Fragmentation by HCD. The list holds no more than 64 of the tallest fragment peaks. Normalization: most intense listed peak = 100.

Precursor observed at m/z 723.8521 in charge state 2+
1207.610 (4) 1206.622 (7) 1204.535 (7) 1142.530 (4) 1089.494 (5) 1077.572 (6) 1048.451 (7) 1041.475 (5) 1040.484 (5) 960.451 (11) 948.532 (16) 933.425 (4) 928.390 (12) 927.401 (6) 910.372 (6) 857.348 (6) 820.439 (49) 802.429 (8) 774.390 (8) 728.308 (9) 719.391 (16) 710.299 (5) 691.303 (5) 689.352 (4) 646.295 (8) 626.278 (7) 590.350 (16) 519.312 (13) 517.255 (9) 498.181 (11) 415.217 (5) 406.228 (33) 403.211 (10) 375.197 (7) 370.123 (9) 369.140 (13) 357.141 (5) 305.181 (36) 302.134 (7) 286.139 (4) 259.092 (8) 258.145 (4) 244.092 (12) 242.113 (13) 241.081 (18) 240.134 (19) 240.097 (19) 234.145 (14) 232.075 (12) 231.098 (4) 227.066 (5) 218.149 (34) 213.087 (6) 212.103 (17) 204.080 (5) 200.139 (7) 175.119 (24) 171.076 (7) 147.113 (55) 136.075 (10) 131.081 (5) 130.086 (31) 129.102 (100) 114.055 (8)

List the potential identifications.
{"[Gln->pyro-Glu]-QEEEKTEALTSAK": "99%"}

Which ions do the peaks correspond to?
y1 (147.113); y2 (218.149); y3 (305.181); y4 (406.228); y5 (519.312); y6 (590.350); y7 (719.391); y8 (820.439); y9 (948.532); y10 (1077.572); y11 (1206.622); b2 (241.081); b3 (370.123); b6 (728.308); b7 (857.348); b8 (928.390); b9 (1041.475); y1-18 (129.102); y1-17 (130.086); y2-18 (200.139); y8-18 (802.429); b6-18 (710.299); b8-18 (910.372); a2 (213.087); internal TE (231.098); internal EK-18 (240.134); internal EK (258.145); internal EE (259.092); internal TEA (302.134); internal TEAL (415.217)

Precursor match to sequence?
The error is +0.7 ppm, given a calculated m/z of 723.8516.

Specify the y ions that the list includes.
y1, y2, y3, y4, y5, y6, y7, y8, y9, y10 and y11.

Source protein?
Gelsolin (GSN, P06396), residues 716 to 728.

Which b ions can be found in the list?
b2, b3, b6, b7, b8 and b9.